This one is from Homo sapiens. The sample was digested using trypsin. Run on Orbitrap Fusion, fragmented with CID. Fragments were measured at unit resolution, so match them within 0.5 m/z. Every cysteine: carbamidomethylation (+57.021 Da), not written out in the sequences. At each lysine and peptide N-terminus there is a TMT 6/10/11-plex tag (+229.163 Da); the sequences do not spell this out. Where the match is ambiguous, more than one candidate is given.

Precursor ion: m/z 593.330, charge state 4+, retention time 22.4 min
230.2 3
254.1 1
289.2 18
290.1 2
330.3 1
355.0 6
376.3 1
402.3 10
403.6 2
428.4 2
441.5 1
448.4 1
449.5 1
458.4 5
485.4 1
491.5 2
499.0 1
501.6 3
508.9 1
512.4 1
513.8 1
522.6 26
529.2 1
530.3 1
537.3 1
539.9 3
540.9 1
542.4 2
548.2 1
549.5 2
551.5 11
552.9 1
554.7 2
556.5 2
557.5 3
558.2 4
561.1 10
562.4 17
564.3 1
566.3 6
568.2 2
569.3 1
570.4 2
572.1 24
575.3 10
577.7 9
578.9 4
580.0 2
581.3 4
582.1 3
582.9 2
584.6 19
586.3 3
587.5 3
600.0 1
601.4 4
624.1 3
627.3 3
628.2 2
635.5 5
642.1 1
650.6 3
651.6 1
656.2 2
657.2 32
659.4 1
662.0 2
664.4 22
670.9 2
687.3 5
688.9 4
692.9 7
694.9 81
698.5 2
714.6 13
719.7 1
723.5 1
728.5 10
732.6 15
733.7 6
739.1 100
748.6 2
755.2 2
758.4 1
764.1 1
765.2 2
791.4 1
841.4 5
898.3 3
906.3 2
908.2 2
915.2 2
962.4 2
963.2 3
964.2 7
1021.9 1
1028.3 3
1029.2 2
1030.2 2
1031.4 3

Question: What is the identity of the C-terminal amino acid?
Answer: The residue is arginine (R).

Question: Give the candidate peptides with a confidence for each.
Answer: GDVGEKGPEGAPGKDGGR
P(correct): 99%

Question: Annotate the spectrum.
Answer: {"y_3": 289.2, "b_2": 402.3, "y_9++": 522.6, "b_7++": 551.5, "y_13+++": 562.4, "y_11++": 635.5, "y_16+++": 657.2, "b_5": 687.3, "b_10++": 692.9, "b_15+++": 694.9, "b_11++": 728.5}

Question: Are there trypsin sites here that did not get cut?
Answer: 2 missed: after K6 and K14.